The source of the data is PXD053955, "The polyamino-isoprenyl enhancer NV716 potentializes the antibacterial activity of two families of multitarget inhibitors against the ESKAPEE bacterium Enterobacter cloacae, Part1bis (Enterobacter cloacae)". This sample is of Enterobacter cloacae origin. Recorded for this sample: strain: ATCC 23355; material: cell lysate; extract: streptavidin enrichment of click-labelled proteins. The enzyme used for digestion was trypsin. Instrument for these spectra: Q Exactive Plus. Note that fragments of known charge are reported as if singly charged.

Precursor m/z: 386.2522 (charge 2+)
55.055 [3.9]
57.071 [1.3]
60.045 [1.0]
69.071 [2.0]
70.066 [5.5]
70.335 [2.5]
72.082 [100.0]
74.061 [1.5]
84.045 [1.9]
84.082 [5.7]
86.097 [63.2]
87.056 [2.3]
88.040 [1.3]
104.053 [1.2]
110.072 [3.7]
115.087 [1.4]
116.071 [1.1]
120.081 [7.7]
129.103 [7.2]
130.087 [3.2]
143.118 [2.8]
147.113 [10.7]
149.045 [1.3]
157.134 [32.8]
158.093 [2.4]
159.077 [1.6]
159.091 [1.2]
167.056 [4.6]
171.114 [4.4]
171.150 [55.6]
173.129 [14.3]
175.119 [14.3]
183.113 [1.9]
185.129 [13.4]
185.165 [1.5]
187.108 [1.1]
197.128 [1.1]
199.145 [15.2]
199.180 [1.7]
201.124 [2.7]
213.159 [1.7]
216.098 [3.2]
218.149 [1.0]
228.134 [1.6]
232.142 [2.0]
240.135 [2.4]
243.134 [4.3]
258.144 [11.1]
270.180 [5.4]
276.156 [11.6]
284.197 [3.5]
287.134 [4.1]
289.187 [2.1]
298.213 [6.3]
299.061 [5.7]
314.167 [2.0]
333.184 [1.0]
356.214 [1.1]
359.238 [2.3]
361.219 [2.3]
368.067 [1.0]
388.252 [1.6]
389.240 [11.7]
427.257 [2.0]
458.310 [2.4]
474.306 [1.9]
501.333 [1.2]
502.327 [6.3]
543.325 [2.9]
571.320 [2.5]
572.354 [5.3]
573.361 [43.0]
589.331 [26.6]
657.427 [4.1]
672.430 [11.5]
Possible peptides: {"VVALLEK": "99%"}
Mass error: -0.4 ppm
Explained intensity: 72%
Annotation: [(72.082, "imm V"), (84.045, "imm E-H2O"), (84.082, "imm K-NH3"), (86.097, "imm L/I"), (129.103, "y1-H2O"), (130.087, "y1-NH3"), (143.118, "int(VA-CO)"), (147.113, "y1"), (157.134, "int(AL-CO)"), (171.114, "int(VA)"), (171.150, "a2"), (185.129, "int(AL)"), (199.145, "b2"), (243.134, "int(LE)"), (258.144, "y2-H2O"), (270.180, "b3"), (276.156, "y2"), (284.197, "int(VAL)"), (298.213, "int(ALL)"), (356.214, "int(LLE)"), (389.240, "y3"), (427.257, "int(ALLE)"), (502.327, "y4"), (573.361, "y5"), (672.430, "y6")]